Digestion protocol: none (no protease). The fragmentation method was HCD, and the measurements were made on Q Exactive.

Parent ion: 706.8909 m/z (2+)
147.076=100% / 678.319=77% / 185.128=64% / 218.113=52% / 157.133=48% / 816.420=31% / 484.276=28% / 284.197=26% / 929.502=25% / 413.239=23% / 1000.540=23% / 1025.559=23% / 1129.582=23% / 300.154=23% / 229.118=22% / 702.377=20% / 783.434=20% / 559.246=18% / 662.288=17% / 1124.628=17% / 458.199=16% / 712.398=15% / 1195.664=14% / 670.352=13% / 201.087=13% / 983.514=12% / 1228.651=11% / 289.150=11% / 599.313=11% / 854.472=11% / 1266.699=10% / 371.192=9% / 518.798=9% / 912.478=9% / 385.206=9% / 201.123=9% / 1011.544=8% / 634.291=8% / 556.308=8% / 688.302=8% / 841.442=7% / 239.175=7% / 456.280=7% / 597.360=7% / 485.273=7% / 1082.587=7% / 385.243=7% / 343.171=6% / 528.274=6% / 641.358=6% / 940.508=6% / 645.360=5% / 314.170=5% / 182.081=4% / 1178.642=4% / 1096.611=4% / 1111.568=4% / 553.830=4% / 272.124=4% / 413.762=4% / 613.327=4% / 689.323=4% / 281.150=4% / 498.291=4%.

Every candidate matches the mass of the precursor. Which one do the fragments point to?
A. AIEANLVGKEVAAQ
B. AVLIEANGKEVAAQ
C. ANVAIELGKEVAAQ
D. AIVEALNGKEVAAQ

Pick D, AIVEALNGKEVAAQ. Ion matches (b and y): 13 for A, 13 for B, 9 for C and 19 for D.

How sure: secure, 99%
Peaks accounted for: 147.08 -> y1 | 218.11 -> y2 | 289.15 -> y3 | 645.36 -> y6 | 702.38 -> y7 | 816.42 -> y8 | 929.50 -> y9 | 1000.54 -> y10 | 1129.58 -> y11 | 1228.65 -> y12 | 185.13 -> b2 | 284.20 -> b3 | 413.24 -> b4 | 484.28 -> b5 | 597.36 -> b6 | 1025.56 -> b10 | 1124.63 -> b11 | 1195.66 -> b12 | 1266.70 -> b13 | 201.09 -> y2-NH3 | 272.12 -> y3-NH3 | 371.19 -> y4-NH3 | 912.48 -> y9-NH3 | 983.51 -> y10-NH3 | 1111.57 -> y11-H2O | 1178.64 -> b12-NH3 | 157.13 -> a2 | 385.24 -> a4 | 456.28 -> a5 | 201.12 -> VE-CO internal | 229.12 -> VE internal | 300.15 -> VEA internal | 314.17 -> EAL internal